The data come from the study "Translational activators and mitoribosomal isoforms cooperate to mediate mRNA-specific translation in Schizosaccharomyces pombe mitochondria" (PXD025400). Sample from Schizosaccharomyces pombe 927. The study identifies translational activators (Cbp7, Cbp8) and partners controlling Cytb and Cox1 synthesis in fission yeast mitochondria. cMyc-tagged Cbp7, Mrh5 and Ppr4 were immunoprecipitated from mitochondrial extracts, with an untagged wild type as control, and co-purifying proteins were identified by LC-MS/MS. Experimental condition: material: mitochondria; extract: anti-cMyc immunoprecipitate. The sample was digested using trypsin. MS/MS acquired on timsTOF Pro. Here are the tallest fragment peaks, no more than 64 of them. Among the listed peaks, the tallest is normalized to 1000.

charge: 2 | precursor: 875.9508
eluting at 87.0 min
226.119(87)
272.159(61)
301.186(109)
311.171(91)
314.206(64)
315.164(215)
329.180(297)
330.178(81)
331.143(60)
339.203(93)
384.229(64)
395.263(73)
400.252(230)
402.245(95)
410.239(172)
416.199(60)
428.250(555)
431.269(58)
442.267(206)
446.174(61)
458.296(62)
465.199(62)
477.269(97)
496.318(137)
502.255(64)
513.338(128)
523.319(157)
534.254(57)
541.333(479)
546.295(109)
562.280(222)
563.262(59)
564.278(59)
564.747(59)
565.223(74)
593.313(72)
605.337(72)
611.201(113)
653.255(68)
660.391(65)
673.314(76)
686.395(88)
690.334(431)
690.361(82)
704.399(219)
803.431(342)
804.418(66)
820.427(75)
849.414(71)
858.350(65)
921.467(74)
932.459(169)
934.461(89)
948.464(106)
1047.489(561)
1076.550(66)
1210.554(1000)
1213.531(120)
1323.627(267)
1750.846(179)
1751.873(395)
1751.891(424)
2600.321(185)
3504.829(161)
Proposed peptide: VGASLIYDEIQC[Carbamidomethyl]GLGR - 99%
Calculated monoisotopic mass: 1749.8720 Da
Precursor mass error: +8.6 ppm
Organism: Schizosaccharomyces pombe
Assignments:
1210.554 y10
1047.489 y9
428.250 b5
541.333 b6
690.334 y6
329.180 internal GASL
1323.627 y11
400.252 a5
562.280 y5
704.399 b7
315.164 b4
410.239 b5-H2O
932.459 y8
523.319 b6-H2O
513.338 a6
948.464 b9
477.269 internal SLIY
402.245 y4
686.395 b7-H2O
673.314 y6-NH3
314.206 internal SLI
272.159 internal ASL
331.143 internal C[Carbamidomethyl]GL